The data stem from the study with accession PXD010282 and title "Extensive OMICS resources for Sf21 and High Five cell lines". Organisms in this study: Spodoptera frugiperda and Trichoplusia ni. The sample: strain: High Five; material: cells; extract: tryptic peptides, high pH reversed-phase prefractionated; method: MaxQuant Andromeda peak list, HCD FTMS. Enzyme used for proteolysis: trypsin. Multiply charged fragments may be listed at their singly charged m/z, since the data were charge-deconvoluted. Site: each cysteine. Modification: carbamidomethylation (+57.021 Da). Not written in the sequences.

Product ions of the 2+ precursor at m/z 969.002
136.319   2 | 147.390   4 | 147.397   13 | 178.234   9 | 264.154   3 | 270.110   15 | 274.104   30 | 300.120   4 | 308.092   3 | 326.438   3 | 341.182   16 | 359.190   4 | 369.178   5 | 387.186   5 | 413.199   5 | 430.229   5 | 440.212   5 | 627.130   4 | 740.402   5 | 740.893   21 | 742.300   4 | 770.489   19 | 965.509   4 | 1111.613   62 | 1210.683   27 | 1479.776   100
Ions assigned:
1479.776	y14
1111.613	y10
274.104	b3
1210.683	y11
770.489	y7
270.110	int. PGD
740.402	y14^2
440.212	b5-H2O
387.186	b4
369.178	b4-H2O
359.190	a4
Candidate: TGDLAPGDVPEDTRAPVVK
Match confidence: probable
Close rivals: nothing close
PTMs: none; Monoisotopic mass: 1935.9902 Da; Explained intensity: 73%; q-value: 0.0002; From protein: RNA helicase (LOC113494800, A0A7E5VL67); Residues: 71-89; Observed mass: 1935.989 Da; Stretches of unproven order: T1-D3, P6-D8, P10-D12, T13-K19